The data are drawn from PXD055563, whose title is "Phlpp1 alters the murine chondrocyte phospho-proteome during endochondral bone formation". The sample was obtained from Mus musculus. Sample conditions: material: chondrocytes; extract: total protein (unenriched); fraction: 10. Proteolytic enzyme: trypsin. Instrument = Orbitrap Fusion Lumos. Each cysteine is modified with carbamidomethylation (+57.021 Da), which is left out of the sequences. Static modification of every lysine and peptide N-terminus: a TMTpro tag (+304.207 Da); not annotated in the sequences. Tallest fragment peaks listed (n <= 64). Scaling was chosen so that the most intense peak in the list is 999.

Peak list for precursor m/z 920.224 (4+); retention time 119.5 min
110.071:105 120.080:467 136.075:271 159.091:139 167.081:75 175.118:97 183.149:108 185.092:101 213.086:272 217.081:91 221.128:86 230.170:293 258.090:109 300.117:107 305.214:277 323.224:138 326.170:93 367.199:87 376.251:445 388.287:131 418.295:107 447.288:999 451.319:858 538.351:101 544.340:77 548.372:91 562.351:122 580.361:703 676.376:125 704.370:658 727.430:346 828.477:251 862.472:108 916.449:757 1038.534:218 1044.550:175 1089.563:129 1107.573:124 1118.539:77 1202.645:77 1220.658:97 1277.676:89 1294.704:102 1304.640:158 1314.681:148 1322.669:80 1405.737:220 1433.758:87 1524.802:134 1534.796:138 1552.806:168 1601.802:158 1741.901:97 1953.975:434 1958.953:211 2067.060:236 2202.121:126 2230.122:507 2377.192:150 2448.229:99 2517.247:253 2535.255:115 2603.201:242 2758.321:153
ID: AAPCPDPSLSVWRPDIYFASVSETFEK
Confidence: 99%
Other possibilities: none
Chemical formula: C156[13C]14H255N35[15N]4O49S | Matched intensity: 71% | Bond coverage: 17 of 26 | Neutral mass: 3676.867 Da
Annotated peaks: 120.080 = Imm-F, 136.075 = Imm-Y, 159.091 = Imm-W, 167.081 = internal PS-H2O, 185.092 = internal PS, 213.086 = internal PD, 217.081 = internal SE, 258.090 = internal PC, 300.117 = internal DPS, 305.214 = whole tag, 326.170 = internal PDI, 376.251 = b1, 447.288 = b2, 451.319 = y1, 544.340 = b3, 562.351 = y2-H2O, 580.361 = y2, 676.376 = a4, 704.370 = b4, 727.430 = y3, 828.477 = y4, 916.449 = b6, 1038.534 = y15-NH3(2+), 1044.550 = y6, 1741.901 = b13, 1953.975 = b15, 2067.060 = b16, 2202.121 = a17, 2230.122 = b17, 2377.192 = b18, 2448.229 = b19, 2517.247 = b20-H2O, 2535.255 = b20